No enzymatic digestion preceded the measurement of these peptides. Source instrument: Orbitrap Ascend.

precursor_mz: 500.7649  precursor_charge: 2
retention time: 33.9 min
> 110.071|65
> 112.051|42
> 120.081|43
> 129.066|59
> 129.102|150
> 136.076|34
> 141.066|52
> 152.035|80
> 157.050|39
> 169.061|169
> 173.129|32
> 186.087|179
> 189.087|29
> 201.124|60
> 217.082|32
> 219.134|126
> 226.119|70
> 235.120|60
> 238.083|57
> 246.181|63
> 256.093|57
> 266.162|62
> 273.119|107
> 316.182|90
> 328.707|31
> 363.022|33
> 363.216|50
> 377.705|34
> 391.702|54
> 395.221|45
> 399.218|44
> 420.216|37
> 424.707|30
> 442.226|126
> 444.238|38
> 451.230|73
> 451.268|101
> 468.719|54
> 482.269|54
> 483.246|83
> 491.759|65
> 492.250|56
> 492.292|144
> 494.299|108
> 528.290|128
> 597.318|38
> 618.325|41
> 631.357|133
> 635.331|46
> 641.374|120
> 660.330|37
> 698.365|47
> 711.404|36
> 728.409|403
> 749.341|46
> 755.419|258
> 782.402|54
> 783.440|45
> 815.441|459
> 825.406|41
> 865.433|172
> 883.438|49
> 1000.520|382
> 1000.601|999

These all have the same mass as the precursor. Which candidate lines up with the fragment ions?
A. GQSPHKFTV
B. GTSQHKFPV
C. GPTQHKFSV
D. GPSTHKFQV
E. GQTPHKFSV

The peptide is GQSPHKFTV (A).

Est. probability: 99%
Peak assignments:
110.07 → imm(H)
120.08 → imm(F)
169.06 → b2-NH3
186.09 → b2
201.12 → y2-H2O
219.13 → y2
235.12 → int. PH
256.09 → b3-NH3
266.16 → int. HK
273.12 → b3
316.18 → y5²⁺
363.22 → int. PHK
391.70 → b7²⁺
399.22 → y7-H2O²⁺
442.23 → b8²⁺
491.76 → parent-H2O²⁺
492.25 → parent-NH3²⁺
494.30 → y4
631.36 → y5
635.33 → b6
728.41 → y6
782.40 → b7
815.44 → y7
865.43 → b8-H2O
883.44 → b8
1000.52 → parent